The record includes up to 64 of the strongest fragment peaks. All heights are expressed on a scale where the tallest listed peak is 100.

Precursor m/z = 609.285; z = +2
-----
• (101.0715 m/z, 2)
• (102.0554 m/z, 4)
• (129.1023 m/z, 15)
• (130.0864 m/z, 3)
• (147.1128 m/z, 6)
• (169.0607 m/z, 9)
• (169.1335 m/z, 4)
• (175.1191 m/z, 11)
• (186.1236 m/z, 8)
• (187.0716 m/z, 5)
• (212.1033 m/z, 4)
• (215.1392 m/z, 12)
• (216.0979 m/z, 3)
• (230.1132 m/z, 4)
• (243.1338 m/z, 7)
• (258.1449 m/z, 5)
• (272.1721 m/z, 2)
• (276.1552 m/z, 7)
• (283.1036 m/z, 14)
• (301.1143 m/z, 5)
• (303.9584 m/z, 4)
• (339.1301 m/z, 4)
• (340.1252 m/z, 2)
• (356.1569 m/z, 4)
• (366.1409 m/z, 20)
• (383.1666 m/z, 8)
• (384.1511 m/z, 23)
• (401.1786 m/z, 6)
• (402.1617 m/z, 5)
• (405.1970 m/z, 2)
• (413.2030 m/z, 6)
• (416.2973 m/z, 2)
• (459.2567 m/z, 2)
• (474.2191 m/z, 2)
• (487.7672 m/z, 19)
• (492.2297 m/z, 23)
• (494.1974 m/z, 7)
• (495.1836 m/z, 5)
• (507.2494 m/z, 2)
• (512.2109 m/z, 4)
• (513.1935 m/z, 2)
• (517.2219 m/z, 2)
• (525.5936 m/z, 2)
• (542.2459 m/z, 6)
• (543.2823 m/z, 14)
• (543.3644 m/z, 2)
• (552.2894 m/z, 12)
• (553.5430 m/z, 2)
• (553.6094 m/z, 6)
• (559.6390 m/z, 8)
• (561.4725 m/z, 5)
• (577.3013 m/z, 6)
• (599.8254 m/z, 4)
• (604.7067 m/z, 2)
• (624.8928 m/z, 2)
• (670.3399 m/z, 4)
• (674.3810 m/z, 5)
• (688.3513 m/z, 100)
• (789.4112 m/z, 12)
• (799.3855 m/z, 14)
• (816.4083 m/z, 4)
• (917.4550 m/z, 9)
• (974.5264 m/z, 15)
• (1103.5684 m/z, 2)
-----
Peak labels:
Imm-Q: 101.0715
a1: 102.0554
y1-H2O: 129.1023
y1-NH3: 130.0864
y1: 147.1128
b2-H2O: 169.0607
b2: 187.0716
int. TQ-H2O: 212.1033
int. NT: 216.0979
int. TQ: 230.1132
y2-H2O: 258.1449
y2: 276.1552
b3-H2O: 283.1036
b3: 301.1143
b4-H2O: 384.1511
int. GNTQ: 401.1786
b4: 402.1617
y3: 405.1970
int. PVSE: 413.2030
y4-H2O: 474.2191
y4: 492.2297
y9-H2O²⁺: 507.2494
b5-H2O: 512.2109
b5-NH3: 513.1935
int. PVSEE: 542.2459
y6-H2O: 670.3399
y6: 688.3513
y7-NH3: 799.3855
y7: 816.4083
y8: 917.4550
Peptide: EGNTQPVSEEK
Match confidence: high
Mods: none; Calculated monoisotopic mass: 1216.5572 Da; Bonds covered: 8 of 10; Taxon: Mus musculus; Precursor neutral mass: 1216.555 Da
Probably mixed in: IEGKDEEIKR, 2+, precursor 608.83. Ions: y1 175.1191, b2 243.1338, y3 416.2973, y5 674.3810, y6 789.4112, y8 974.5264, y9 1103.5684

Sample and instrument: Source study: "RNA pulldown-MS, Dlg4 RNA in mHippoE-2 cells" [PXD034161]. Biological source: Mus musculus. The study seeks RNA-binding proteins that prefer m6A-modified RNA, using a biotinylated RNA bait from a known m6A site in the Dlg4 (PSD-95) mRNA 3'-UTR. Lysates of a mouse hippocampal cell line were pulled down with m6A-RNA, unmodified A-RNA or no RNA, and the eluates were compared by proteomics. Conditions of this sample: strain: mHippoE-2; material: hippocampal cell line lysate; extract: RNA pulldown, streptavidin-agarose, biotin elution. The digest was prepared with trypsin. Analysis was carried out on Q Exactive HF.